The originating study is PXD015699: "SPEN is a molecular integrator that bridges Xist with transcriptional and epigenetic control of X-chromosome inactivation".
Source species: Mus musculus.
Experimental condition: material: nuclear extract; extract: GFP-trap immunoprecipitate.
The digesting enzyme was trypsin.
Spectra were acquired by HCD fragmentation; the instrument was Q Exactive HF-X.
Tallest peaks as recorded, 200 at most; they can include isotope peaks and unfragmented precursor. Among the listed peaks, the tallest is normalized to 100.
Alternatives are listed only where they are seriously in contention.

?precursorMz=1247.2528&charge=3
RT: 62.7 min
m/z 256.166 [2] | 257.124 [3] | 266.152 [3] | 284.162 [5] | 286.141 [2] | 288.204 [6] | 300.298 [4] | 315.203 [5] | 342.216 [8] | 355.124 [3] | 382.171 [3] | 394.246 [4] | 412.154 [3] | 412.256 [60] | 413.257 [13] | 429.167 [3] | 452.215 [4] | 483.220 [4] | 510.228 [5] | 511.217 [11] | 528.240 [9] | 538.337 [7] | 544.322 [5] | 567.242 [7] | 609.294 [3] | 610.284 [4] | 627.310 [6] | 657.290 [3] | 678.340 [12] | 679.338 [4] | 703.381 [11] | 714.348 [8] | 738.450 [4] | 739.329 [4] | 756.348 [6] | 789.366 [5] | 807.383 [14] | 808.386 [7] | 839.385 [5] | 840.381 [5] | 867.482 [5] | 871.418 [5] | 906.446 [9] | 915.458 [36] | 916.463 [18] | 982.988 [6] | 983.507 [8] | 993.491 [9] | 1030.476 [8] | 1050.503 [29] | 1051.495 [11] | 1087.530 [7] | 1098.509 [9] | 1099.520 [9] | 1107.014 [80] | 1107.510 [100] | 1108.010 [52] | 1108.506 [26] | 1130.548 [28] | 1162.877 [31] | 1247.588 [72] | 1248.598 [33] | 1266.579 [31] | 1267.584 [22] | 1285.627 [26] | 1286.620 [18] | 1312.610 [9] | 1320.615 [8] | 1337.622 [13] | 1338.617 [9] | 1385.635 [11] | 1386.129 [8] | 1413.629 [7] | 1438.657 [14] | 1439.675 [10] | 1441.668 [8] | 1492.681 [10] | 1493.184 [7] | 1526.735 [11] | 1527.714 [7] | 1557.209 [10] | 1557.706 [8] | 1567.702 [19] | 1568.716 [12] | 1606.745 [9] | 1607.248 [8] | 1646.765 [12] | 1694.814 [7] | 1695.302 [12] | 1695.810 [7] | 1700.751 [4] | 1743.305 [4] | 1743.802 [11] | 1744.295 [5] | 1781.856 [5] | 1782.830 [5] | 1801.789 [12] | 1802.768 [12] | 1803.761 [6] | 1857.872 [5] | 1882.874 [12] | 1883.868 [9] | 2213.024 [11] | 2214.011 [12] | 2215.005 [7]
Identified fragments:
315.20: y3+
412.26: y4+
703.38: y6+
915.46: y8+
1030.48: y9+
1646.77: y14+
2213.02: y19+
1107.01: y19++
1320.62: y23++
1441.67: y25++
528.24: b6+
627.31: b7+
756.35: b8+
1413.63: b14+
1526.74: b15+
394.25: y4-H2O+
1743.80: y15-H2O+
1098.51: y19-NH3++
1782.83: y32-H2O++
382.17: b5-NH3+
510.23: b6-H2O+
511.22: b6-NH3+
609.29: b7-H2O+
610.28: b7-NH3+
739.33: b8-NH3+
839.39: b9-H2O+
840.38: b9-NH3+
1266.58: b13-H2O+
1606.75: b16-NH3+
266.15: internal PPA
286.14: internal GEV
452.22: internal PPQE
567.24: internal PPQED
413.26: y4+ isotope
916.46: y8+ isotope
1107.51: y19++ isotope
1108.01: y19++ 2nd isotope
1108.51: y19++ 3rd isotope
1267.58: b13-H2O+ isotope
2214.01: y19+ isotope
2215.01: y19+ 2nd isotope
Peptide candidates: {"VGANGEVETLEQGELPPQEDSSWQKDPDYQPPAK as its M+1 isotope": "85%"}
Modifications: none
Bonds covered: 13 of 33
Measured neutral mass: 3738.737 Da (M+1 peak)